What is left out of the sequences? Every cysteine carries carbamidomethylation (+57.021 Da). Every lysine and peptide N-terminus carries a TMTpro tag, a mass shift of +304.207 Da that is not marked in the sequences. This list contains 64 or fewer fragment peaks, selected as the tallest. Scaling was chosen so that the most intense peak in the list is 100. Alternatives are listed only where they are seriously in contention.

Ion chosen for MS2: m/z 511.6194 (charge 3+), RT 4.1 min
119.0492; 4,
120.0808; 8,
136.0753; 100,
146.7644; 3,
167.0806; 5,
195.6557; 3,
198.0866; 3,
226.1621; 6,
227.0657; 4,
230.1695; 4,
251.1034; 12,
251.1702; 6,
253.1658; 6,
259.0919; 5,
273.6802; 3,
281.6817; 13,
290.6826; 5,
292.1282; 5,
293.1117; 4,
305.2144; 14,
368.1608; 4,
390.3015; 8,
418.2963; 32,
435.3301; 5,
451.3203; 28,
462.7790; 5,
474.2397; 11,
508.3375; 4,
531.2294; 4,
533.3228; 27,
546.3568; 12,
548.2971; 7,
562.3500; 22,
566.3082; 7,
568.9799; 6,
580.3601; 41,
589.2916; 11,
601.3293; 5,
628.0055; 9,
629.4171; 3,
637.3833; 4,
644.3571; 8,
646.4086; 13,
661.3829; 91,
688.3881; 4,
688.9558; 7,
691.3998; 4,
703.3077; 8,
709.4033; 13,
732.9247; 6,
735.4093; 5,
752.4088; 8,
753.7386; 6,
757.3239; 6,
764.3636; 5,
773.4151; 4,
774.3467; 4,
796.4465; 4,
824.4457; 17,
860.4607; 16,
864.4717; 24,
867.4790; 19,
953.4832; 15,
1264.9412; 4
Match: LQDYEEK, 99%
Mods: only the fixed ones
Monoisotopic mass: 1531.8379 Da
Cleavages seen: 6 of 6
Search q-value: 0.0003
Organism: Homo sapiens
Neutral mass: 1531.836 Da
Peak labels: 136.0753 = imm. Y; 226.1621 = y1^2; 259.0919 = int EE; 281.6817 = y2-H2O^2; 290.6826 = y2^2; 293.1117 = int YE; 305.2144 = intact tag; 390.3015 = a1; 418.2963 = b1; 451.3203 = y1; 546.3568 = b2; 562.3500 = y2-H2O; 580.3601 = y2; 644.3571 = b3-NH3; 661.3829 = b3; 691.3998 = y3-H2O; 709.4033 = y3; 796.4465 = a4; 824.4457 = b4; 953.4832 = b5

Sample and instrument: Source organism: Homo sapiens. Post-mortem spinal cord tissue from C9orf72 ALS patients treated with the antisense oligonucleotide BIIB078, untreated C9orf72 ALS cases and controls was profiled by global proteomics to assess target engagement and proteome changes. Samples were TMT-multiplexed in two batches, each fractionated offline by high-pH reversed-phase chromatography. The protein sample was treated with trypsin for digestion. The fragmentation method was HCD, and the measurements were made on Orbitrap Astral.